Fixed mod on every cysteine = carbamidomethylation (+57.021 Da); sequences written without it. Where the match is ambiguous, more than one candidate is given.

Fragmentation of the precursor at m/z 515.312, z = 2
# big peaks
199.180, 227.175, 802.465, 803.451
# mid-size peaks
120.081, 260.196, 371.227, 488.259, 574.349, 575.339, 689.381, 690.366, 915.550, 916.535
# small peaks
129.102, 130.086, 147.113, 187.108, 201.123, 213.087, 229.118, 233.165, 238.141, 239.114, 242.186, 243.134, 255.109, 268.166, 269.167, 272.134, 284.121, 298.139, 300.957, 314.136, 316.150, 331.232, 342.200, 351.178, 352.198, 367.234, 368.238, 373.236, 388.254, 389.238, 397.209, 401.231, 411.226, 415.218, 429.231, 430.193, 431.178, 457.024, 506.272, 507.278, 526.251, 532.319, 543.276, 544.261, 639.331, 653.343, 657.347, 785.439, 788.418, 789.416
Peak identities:
| m/z | ion |
|---|---|
| 147.113 | y1 +K |
| 260.196 | y2 +L |
| 389.238 | y3 +Q[+0.9840] |
| 575.339 | y5 +SV |
| 690.366 | y6 +D |
| 803.451 | y7 +L |
| 916.535 | y8 +L |
| 227.175 | b2 +IL |
| 129.102 | y1-H2O |
| 130.086 | y1-NH3 |
| 242.186 | y2-H2O |
| 371.227 | y3-H2O |
| 785.439 | y7-H2O |
| 199.180 | a2 |
| 187.108 | internal SV |
| 201.123 | internal LD-CO |
| 229.118 | internal LD |
| 243.134 | internal Q[+0.9840]L |
| 298.139 | internal LDS-H2O |
| 316.150 | internal LDS |
| 342.200 | internal LLD |
| 415.218 | internal LDSV |
| 429.231 | internal LLDS |
| 431.178 | internal DSVQ[+0.9840] |
Matches:
  ILLDSVQ[+0.9840]LK - secure
Modified residues: deamidation on Q7; Matched intensity: 66%; Bonds covered: 7 of 8; Source protein: 1-phosphatidylinositol 3-phosphate 5-kinase (PIKFYVE, Q9Y2I7); Location: 348-356; Observed mass: 1028.609 Da; Stretches of unproven order: S5-V6

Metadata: In terms of species, the sample is from Homo sapiens. Proteins were subjected to digestion with trypsin. Fragmentation = HCD.